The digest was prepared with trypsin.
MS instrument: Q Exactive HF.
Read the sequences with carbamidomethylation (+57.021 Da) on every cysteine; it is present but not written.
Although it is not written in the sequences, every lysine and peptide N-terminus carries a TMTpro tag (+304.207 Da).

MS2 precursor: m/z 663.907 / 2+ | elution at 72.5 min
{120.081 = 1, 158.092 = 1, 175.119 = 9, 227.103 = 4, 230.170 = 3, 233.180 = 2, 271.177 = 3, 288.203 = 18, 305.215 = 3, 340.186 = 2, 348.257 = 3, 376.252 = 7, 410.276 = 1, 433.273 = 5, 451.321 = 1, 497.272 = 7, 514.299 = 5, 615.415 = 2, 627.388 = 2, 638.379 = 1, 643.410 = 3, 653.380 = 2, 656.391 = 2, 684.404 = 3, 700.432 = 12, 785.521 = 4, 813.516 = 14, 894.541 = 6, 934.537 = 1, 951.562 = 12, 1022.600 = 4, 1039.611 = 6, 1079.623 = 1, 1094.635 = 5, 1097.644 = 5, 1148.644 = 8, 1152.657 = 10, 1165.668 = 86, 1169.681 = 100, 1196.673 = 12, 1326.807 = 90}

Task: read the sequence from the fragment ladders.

Precursor m/z = 663.907, charge = 2+, neutral mass = 1325.799 Da.

With water plus a proton (19.018) as the starting point, the y ladder from the C-terminus reads:
y1 175.119: +156.101 = R
y2 288.203: +113.084 = L/I
y4 514.299: +226.096 = a gap consistent with E + P
y5 627.388: +113.089 = L/I
y6 684.404: +57.016 = G
y8 894.541: +210.137 = a gap consistent with L/I + P
y9 951.562: +57.021 = G
Final y -> MH+: 375.24 = A with the terminal +304.21

b ions, from the N-terminus, starting at a proton (1.007):
b1 376.252: +375.245 = A with the terminal +304.21
b2 433.273: +57.021 = G
b4 643.410: +210.137 = a gap consistent with L/I + P
b5 700.432: +57.022 = G
b6 813.516: +113.084 = L/I
b8 1039.611: +226.095 = a gap consistent with E + P
What remains between the final b ion and the whole peptide (MH+, less water)? 269.19 = a gap consistent with L/I + R

Partial sequence: AG[210.137 Da]GL[226.095 Da]LR. Each L may be isoleucine.

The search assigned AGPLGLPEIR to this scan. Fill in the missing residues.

210.137 = PL (calculated 210.137)
226.095 = PE (calculated 226.095)
Total: 1325.799 Da calculated, 1325.799 Da from the precursor.

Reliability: 99%
Fragment matches: 175.119: y1 +R; 288.203: y2 +I; 514.299: y4 +PE; 627.388: y5 +L; 684.404: y6 +G; 894.541: y8 +PL; 951.562: y9 +G; 376.252: b1 +A; 433.273: b2 +G; 643.410: b4 +PL; 700.432: b5 +G; 813.516: b6 +L; 1039.611: b8 +PE; 158.092: y1-NH3; 271.177: y2-NH3; 497.272: y4-NH3; 934.537: y9-NH3; 348.257: a1; 615.415: a4; 785.521: a6; 1326.807: prec; 340.186: int. LPE; 305.215: intact tag